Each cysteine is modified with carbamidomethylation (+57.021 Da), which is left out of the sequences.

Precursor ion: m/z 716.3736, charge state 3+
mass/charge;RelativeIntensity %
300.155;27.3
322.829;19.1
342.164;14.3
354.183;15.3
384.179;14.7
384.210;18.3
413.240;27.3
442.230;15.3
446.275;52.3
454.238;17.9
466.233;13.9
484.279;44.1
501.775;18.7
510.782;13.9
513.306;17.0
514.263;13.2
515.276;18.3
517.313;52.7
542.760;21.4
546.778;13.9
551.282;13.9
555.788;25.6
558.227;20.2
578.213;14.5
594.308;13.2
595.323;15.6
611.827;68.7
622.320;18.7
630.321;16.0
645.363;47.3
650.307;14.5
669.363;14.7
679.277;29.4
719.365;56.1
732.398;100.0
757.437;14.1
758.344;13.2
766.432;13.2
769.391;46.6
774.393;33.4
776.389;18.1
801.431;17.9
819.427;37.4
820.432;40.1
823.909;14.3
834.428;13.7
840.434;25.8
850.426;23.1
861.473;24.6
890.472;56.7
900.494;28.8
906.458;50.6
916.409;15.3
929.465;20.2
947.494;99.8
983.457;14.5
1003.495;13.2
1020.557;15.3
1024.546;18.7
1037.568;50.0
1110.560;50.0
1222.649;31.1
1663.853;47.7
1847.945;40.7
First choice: VEALAGPQGTLYGASSQAGTLR
How sure: 0.99
Monoisotopic mass: 2146.1018 Da; Share of listed intensity explained: 49%; Cleavages seen: 11 of 21; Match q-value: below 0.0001; Taxon: Caulobacter vibrioides; Neutral mass: 2146.099 Da; Order not fixed by the main ion series: V1-A3, G6-L11, G19-R22
Fragment matches: {"y4": 446.275, "y5": 517.313, "y6": 645.363, "y7": 732.398, "y8": 819.427, "y9": 890.472, "y10": 947.494, "y11": 1110.560, "y11++": 555.788, "y17": 1663.853, "y19": 1847.945, "b3": 300.155, "b4": 413.240, "b5": 484.279, "b11": 1037.568, "y8-H2O": 801.431, "y10-H2O": 929.465, "y11-H2O++": 546.778, "y17-NH3++": 823.909, "b10-H2O": 906.458}

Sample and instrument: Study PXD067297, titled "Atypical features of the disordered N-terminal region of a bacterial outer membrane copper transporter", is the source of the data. Derived from Caulobacter vibrioides NA1000. Sample details: strain: NA1000; medium: PYE. Proteolysis: trypsin. For these measurements the instrument was timsTOF Pro.